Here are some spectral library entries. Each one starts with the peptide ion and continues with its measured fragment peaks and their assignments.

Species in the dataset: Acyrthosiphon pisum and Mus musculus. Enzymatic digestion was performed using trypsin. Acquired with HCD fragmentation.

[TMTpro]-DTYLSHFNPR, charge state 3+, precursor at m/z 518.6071
110.071, 100 [immonium H]
112.087, 3 [immonium R-NH3]
115.087, 4
120.081, 17 [immonium F]
136.076, 68 [immonium Y]
149.045, 6
158.092, 3 [y(1)-NH3]
167.055, 4
173.128, 3 [internal LS-CO]
175.119, 16 [y(1)]
178.053, 4
197.103, 6 [internal SH-CO]
201.123, 3 [internal LS]
210.025, 4
225.098, 13 [internal SH]
230.170, 6
237.123, 5
255.145, 18 [y(2)-NH3]
257.140, 3 [internal HF-CO]
272.172, 17 [y(2)]
281.051, 6
285.135, 4 [internal HF]
299.062, 17
305.215, 9 [whole tag]
335.675, 19 [y(5) 2+]
344.977, 5
369.188, 7 [y(3)-NH3]
372.167, 5 [internal SHF]
379.191, 6 [y(6) 2+]
381.167, 5
386.215, 14 [y(3)]
388.288, 4
392.246, 4 [a(1)]
399.177, 3 [internal HFN]
415.037, 4
420.242, 26 [b(1)]
451.320, 8
477.263, 4
486.210, 6 [internal SHFN]
491.314, 3
493.294, 7 [a(2)]
503.279, 7 [b(2)-H2O]
521.289, 61 [b(2)]
533.283, 63 [y(4)]
612.332, 5
640.326, 5
653.314, 3 [y(5)-NH3]
656.357, 23 [a(3)]
666.342, 7 [b(3)-H2O]
670.342, 35 [y(5)]
683.349, 3
684.352, 57 [b(3)]
699.366, 4
739.363, 7 [y(6)-H2O]
740.355, 3
757.374, 66 [y(6)]
769.441, 4 [a(4)]
797.436, 15 [b(4)]
866.458, 11 [b(5)-H2O]
870.458, 22 [y(7)]
884.468, 13 [b(5)]
1033.522, 7 [y(8)]
1134.570, 6 [y(9)]
1249.596, 3
P(correct): 99%

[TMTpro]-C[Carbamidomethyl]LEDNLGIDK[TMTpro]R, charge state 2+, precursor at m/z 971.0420
174.153, 3
175.119, 7 [y(1)]
178.053, 3
198.442, 2
210.025, 2
230.170, 10
233.180, 2
305.214, 5 [whole tag]
388.288, 2
437.250, 3 [a(1)]
451.300, 4
452.299, 5
465.245, 12 [b(1)]
550.334, 2 [a(2)]
560.344, 9 [y(7) 2+]
578.329, 5 [b(2)]
590.394, 7 [y(2)-NH3]
606.418, 3
607.421, 100 [y(2)]
705.421, 3 [y(3)-NH3]
707.371, 8 [b(3)]
722.447, 5 [y(3)]
822.398, 20 [b(4)]
835.531, 2 [y(4)]
875.528, 2 [y(5)-NH3]
884.469, 2
892.554, 8 [y(5)]
892.988, 3
925.535, 3
936.441, 8 [b(5)]
941.024, 5
954.015, 2
962.035, 7 [parent-H2O 2+]
962.527, 21 [parent-NH3 2+]
963.563, 4
964.559, 4
1005.638, 5 [y(6)]
1021.530, 3 [a(6)]
1049.526, 7 [b(6)]
1102.655, 7 [y(7)-NH3]
1106.547, 5 [b(7)]
1119.681, 37 [y(7)]
1217.683, 2 [y(8)-NH3]
1219.632, 4 [b(8)]
1234.708, 9 [y(8)]
1317.634, 2 [b(9)-NH3]
1334.658, 24 [b(9)]
1363.750, 6 [y(9)]
1476.834, 8 [y(10)]
1611.830, 2
1628.849, 2
1636.864, 4
1693.911, 2
1694.932, 2
1711.908, 7
1725.918, 3
1762.910, 3
1766.949, 3 [b(10)]
1767.928, 13
1779.935, 20
1784.952, 45
1785.950, 61
1812.951, 3
1813.945, 4
P(correct): 99%